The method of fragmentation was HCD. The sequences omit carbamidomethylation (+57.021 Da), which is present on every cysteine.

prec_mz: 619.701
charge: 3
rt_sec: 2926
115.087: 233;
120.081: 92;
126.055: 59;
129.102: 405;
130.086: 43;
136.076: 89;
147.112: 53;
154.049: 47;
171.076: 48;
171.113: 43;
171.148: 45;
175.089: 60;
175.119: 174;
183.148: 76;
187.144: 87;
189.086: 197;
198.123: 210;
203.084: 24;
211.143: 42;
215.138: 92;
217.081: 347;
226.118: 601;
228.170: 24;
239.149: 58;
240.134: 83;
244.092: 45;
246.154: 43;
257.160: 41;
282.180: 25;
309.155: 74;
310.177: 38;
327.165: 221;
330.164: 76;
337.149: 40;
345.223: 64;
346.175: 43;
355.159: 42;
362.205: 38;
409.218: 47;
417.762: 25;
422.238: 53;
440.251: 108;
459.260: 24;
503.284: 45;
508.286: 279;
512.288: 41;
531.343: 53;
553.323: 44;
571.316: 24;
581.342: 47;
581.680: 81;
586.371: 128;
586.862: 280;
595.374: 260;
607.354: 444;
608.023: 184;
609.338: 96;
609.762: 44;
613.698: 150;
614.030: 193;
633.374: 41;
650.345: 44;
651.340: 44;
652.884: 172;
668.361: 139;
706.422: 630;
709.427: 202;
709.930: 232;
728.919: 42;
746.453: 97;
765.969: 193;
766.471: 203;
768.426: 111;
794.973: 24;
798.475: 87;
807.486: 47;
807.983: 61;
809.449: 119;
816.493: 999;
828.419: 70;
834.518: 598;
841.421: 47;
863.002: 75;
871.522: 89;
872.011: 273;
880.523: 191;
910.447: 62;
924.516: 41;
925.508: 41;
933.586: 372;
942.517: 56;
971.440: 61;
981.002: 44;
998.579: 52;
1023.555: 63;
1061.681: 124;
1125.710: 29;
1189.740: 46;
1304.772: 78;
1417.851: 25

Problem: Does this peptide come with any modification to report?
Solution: No, none.

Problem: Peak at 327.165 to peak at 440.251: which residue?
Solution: Gap 113.086: leucine or isoleucine (L/I), residue mass 113.084.

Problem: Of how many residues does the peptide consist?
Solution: Length: 16 residues.

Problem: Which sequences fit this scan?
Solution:
1. PQTLLDQKVKVVYVAR - 99%

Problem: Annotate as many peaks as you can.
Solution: immonium Y 136.076 | int VA 171.113 | y1 175.119 | int TL-CO 187.144 | a2 198.123 | int TL 215.138 | b2 226.118 | int KV 228.170 | int DQ 244.092 | y2 246.154 | int QK 257.160 | b3-H2O 309.155 | b3 327.165 | y3 345.223 | int VVY 362.205 | y7++ 417.762 | b4-H2O 422.238 | b4 440.251 | b9-H2O++ 503.284 | y4 508.286 | y9++ 531.343 | y10-NH3++ 586.862 | y10++ 595.374 | y5 607.354 | prec-H2O+++ 613.698 | prec-NH3+++ 614.030 | b6-H2O 650.345 | y11++ 652.884 | b6 668.361 | y6 706.422 | y12++ 709.427 | y12++ 13C 709.930 | y13++ 765.969 | y13++ 13C 766.471 | y14-H2O++ 807.486 | y14-NH3++ 807.983 | y14++ 816.493 | y7 834.518 | y15-H2O++ 871.522 | y15-NH3++ 872.011 | y15++ 880.523 | b8 924.516 | y8 933.586 | y9 1061.681 | y10 1189.740 | y11 1304.772 | y12 1417.851

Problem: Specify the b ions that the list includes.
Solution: b2, b3, b4, b6 and b8.